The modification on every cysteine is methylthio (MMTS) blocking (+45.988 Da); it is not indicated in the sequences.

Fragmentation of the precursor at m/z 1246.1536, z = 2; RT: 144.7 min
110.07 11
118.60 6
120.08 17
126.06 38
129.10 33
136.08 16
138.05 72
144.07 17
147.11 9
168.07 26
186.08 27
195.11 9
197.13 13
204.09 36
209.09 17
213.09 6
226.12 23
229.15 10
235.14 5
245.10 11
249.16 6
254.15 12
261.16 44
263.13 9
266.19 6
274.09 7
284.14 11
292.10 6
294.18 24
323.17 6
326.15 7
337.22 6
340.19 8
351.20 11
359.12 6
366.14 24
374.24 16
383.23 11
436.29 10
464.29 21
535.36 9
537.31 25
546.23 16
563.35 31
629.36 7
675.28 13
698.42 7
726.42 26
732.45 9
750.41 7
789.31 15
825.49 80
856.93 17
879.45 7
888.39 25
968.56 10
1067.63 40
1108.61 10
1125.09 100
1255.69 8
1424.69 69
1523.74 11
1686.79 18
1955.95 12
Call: NKPPVGLVYVPWFDENVYINK
Posterior probability: 99%
Alternative assignments: none in contention
Modifications: none
Precursor error: -0.8 ppm
Explained intensity: 50%
Bonds covered: 11 of 20
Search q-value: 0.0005
Protein match: Periplasmic nitrate reductase (napA, A8FLJ3)
Location: 879-899
Observed mass: 2490.293 Da
Peak identities:
immonium F: 120.08
y1-H2O+: 129.10
immonium Y: 136.08
y1+: 147.11
b2-NH3+: 226.12
PVG internal: 254.15
y2+: 261.16
PPV internal: 294.18
b3-NH3+: 323.17
PPVG internal: 351.20
DEN internal: 359.12
y3+: 374.24
PPVGL internal: 464.29
y4+: 537.31
PWFD internal: 546.23
PPVGLV internal: 563.35
PVGLVY internal: 629.36
PWFDE internal: 675.28
y6+: 750.41
PWFDEN internal: 789.31
y7+: 879.45
b9+: 968.56
b10+: 1067.63
y19++: 1125.09
y11+: 1424.69
y12+: 1523.74
y13+: 1686.79
y16+: 1955.95

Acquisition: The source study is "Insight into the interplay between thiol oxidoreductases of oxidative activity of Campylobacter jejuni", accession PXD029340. The sample was prepared from Campylobacter jejuni subsp. jejuni 81116. The study characterises the oxidative Dsb disulfide-bond system of Campylobacter jejuni, combining structural and biochemical work on two monomeric DsbA proteins. Comparative proteomics of periplasmic extracts compared wild-type cells with a double mutant lacking DsbA1 and C8J_1298, with three biological replicates each, to identify Dsb substrates. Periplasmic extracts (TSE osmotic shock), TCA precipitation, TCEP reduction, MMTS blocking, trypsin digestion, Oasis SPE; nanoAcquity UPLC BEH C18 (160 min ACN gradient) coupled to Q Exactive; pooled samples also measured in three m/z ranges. The sample: strain: 81116; genome: CP000814; material: cells; extract: periplasmic proteins (osmotic shock, TCA precipitation); medium: BHI with 5% fetal bovine serum; time: 16-18 h; setting: microaerobic, 37 °C. Digestion was done with trypsin. The instrument was Q Exactive.